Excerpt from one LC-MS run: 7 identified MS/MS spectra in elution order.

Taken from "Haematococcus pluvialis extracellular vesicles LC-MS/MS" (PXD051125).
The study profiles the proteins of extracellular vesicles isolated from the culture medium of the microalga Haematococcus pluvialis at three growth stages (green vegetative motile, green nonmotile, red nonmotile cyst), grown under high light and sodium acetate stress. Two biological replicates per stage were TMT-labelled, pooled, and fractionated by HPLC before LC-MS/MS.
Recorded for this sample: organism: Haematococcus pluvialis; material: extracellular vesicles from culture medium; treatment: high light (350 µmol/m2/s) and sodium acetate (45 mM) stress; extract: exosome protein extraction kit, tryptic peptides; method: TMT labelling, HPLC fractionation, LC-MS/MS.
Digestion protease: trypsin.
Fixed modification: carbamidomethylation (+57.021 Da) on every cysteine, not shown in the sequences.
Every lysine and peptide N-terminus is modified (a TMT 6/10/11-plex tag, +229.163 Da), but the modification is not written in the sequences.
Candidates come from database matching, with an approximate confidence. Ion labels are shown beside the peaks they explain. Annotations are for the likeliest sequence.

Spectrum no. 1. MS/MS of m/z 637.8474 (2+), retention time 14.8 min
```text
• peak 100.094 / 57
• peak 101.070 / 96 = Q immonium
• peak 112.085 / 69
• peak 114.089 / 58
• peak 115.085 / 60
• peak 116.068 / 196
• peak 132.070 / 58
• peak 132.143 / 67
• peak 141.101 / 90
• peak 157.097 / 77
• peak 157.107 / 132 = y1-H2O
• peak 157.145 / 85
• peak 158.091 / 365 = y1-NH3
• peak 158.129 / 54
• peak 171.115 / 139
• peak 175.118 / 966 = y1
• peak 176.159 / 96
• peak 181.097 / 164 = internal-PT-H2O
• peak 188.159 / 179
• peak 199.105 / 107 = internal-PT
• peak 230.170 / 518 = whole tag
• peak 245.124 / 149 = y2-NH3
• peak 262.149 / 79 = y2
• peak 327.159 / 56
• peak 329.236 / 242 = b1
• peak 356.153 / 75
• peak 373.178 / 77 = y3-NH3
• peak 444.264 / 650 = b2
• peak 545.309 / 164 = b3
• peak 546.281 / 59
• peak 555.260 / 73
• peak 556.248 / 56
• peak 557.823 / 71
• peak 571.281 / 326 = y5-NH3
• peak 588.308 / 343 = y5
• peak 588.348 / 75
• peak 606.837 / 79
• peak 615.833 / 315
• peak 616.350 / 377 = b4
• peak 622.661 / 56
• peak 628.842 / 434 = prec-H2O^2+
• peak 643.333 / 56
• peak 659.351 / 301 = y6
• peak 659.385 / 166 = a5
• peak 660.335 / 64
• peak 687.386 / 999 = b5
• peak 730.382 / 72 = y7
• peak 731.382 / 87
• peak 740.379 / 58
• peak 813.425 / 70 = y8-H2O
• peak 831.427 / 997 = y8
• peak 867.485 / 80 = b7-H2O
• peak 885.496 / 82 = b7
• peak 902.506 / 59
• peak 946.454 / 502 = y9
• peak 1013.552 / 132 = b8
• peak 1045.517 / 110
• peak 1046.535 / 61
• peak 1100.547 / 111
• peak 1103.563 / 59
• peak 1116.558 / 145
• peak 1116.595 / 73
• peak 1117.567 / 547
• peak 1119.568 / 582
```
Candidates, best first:
1. VDTAAPTQSR (almost certain)

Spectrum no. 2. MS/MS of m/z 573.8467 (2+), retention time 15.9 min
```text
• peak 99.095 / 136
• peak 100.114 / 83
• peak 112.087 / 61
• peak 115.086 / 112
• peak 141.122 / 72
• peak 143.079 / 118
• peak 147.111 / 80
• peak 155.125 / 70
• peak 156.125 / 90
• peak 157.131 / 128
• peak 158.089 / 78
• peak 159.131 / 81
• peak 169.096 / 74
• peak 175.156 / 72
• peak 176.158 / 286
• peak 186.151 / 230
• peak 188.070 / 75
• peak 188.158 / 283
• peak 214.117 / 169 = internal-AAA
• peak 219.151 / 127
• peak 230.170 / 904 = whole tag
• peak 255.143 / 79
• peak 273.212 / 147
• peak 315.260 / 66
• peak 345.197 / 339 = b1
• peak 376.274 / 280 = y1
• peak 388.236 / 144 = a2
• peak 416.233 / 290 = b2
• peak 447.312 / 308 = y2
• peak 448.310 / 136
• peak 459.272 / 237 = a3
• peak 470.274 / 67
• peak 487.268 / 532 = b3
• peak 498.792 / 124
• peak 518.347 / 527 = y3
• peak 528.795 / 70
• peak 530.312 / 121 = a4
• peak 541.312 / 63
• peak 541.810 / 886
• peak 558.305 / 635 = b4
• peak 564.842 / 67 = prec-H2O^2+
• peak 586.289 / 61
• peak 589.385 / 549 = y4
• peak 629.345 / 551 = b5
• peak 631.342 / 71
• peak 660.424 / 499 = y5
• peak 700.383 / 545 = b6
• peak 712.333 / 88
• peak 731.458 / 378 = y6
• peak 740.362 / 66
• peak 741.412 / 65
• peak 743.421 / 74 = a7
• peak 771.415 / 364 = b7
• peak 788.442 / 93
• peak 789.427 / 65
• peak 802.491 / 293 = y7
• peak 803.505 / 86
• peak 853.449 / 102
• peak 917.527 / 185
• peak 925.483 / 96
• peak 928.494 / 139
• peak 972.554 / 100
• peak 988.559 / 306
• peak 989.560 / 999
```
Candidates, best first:
1. DAAAAAAK (almost certain)

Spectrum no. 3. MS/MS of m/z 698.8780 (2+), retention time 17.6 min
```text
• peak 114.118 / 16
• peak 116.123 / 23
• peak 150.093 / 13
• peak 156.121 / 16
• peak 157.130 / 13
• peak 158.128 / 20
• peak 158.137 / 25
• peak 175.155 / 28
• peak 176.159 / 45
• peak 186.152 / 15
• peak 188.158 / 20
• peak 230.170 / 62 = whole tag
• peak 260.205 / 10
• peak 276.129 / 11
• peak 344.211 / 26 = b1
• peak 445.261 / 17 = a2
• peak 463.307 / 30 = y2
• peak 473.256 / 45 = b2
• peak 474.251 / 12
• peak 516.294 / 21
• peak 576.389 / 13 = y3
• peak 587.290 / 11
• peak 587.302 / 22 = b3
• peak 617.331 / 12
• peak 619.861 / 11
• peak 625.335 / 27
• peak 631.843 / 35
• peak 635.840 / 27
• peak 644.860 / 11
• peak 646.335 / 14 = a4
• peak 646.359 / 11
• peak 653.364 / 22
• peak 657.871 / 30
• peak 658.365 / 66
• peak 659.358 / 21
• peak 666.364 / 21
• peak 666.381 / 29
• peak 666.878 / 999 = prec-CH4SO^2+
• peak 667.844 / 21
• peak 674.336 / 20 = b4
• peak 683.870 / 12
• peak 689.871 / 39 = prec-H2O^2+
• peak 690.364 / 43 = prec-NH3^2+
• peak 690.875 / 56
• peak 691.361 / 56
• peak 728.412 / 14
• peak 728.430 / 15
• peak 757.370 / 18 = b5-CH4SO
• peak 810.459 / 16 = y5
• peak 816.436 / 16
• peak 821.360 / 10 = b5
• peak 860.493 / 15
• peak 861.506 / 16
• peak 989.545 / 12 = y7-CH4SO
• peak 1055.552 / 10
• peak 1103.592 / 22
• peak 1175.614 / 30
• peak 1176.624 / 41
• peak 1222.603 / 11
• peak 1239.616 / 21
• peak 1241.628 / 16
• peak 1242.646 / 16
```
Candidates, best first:
1. NENSM[+15.9949]LSK (highly likely)

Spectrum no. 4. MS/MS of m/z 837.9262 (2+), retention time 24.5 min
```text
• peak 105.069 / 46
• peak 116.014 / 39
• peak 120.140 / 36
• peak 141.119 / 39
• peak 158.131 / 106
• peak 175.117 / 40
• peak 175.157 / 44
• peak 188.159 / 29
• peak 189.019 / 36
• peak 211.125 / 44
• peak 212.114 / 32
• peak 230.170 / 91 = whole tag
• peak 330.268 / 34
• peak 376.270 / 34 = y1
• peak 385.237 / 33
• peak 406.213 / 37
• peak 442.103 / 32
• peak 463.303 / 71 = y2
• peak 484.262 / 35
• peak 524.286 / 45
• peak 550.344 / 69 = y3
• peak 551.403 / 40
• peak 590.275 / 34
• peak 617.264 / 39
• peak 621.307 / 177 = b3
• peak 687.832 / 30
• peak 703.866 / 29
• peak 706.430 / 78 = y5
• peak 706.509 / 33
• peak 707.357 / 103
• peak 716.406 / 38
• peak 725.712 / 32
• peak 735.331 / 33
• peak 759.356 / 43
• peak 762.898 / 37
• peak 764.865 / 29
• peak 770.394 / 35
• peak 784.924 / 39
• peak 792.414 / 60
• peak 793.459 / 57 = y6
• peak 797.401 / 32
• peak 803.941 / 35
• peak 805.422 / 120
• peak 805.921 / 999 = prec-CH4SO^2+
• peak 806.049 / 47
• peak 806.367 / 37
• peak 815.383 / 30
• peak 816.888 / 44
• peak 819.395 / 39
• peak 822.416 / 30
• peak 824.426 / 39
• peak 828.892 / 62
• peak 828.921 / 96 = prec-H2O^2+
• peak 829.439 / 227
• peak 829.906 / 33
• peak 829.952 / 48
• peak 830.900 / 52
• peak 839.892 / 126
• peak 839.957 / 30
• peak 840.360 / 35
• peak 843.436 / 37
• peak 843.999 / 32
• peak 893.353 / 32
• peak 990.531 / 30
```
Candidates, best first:
1. EFDNM[+15.9949]SGVSSK (highly likely)

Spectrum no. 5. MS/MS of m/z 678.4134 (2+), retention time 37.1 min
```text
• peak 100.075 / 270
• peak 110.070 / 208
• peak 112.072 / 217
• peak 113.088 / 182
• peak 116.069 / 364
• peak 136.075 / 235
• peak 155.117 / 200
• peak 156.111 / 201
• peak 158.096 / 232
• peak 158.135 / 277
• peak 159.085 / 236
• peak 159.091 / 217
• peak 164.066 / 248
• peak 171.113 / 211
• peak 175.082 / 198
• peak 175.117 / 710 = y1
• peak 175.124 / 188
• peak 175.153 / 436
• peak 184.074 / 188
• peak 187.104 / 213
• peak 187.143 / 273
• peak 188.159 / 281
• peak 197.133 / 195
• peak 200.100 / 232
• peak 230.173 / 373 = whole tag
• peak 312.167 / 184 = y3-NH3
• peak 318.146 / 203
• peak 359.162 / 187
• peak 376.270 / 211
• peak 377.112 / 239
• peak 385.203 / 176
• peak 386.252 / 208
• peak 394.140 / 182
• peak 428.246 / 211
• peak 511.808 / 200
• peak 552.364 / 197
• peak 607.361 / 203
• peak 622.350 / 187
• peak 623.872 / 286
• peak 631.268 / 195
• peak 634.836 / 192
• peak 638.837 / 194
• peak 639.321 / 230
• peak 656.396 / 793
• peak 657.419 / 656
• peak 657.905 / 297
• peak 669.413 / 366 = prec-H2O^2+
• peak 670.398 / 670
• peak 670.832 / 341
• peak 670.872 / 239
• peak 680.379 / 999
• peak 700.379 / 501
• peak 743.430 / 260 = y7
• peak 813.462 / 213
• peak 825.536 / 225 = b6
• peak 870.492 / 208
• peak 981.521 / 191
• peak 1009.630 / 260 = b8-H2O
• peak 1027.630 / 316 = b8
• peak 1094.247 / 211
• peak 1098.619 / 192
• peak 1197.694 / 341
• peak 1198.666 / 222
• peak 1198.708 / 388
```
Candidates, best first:
1. GVNLLVTTPGR (highly likely)

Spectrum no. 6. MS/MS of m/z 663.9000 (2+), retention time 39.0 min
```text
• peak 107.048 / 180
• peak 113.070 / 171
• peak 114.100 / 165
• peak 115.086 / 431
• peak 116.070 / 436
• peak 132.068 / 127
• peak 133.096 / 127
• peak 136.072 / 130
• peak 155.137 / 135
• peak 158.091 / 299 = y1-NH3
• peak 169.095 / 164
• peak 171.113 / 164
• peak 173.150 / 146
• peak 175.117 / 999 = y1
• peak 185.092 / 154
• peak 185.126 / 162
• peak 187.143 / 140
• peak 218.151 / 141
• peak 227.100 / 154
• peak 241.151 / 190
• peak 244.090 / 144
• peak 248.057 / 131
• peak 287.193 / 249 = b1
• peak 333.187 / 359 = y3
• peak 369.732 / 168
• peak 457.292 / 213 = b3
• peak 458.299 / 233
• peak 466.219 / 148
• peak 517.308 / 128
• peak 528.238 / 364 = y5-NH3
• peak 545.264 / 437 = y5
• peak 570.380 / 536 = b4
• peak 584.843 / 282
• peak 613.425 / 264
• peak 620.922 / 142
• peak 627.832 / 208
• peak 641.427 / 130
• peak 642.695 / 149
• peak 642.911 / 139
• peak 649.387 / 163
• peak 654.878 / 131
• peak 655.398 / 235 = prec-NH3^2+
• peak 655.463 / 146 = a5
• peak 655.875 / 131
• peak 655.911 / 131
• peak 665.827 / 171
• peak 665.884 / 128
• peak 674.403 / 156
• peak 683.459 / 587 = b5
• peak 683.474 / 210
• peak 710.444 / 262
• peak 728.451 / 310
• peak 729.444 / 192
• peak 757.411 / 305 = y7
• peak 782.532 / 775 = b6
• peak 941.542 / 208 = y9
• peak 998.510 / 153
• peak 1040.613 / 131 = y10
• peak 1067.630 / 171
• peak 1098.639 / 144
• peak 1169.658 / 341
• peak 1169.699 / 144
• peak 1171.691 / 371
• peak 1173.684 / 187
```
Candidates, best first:
1. GVALLVPDSAR (almost certain)

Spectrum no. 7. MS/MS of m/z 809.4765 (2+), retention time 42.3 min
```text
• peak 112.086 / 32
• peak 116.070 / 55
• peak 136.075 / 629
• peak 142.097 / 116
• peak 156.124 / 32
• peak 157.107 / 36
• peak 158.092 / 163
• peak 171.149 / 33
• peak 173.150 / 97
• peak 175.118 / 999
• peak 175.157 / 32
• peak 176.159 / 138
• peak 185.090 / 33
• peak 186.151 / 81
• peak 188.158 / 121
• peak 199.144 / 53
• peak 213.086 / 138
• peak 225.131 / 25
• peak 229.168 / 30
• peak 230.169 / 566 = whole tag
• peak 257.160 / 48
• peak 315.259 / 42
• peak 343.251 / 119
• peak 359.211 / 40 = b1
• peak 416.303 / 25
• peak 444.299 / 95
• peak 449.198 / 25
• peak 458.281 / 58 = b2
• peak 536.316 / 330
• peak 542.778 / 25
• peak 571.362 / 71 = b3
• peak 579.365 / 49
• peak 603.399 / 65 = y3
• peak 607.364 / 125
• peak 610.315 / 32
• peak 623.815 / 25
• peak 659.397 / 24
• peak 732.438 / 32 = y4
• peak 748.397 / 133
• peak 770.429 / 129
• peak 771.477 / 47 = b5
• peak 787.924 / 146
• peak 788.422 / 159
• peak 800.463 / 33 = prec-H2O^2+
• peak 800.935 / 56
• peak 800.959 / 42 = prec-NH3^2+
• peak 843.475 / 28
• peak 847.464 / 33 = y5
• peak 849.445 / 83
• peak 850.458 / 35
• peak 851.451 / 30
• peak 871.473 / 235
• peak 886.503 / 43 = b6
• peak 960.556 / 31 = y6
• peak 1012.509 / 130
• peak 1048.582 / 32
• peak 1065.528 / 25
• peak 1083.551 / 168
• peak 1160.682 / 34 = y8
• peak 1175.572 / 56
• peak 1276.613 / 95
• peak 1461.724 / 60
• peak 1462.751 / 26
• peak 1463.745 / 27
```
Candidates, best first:
1. EVLSIDELNK (highly likely)
Probable co-eluting peptide: LTYYTPDYVVR, 2+, precursor 809.93. Ions: 175.118 -> y1; 444.299 -> b2; 536.316 -> y4; 607.364 -> b3; 748.397 -> y6; 770.429 -> b4; 849.445 -> y7; 871.473 -> b5; 1012.509 -> y8; 1083.551 -> b7; 1175.572 -> y9; 1276.613 -> y10